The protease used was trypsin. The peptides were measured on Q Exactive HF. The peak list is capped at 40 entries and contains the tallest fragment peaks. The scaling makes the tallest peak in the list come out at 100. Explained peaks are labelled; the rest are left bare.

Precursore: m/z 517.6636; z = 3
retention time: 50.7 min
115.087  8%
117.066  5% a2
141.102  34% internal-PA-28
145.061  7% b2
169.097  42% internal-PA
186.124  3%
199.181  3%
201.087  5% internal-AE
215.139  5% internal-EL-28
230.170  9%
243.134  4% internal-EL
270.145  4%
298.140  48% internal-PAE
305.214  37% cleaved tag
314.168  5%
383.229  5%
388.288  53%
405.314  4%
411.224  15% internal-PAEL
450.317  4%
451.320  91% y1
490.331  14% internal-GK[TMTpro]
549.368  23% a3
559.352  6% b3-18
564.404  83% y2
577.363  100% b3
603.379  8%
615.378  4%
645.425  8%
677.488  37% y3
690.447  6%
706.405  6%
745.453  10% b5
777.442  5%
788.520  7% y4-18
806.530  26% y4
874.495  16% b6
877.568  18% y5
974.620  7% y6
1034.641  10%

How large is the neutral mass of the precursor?
It is 1549.969 Da, since (m/z − 1.00728) × 3 gives that value.

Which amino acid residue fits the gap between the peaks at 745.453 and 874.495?
Here the gap is 129.042, a match for glutamate (E) with its residue mass of 129.043.

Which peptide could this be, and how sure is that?
  SGK[TMTpro]PAELLK[TMTpro], 99%

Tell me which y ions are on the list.
y1, y2, y3, y4, y5 and y6.

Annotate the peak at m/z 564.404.
The peak at m/z 564.404 is y2: the last 2 residues (LK), charge 1+.

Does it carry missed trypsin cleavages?
No missed sites.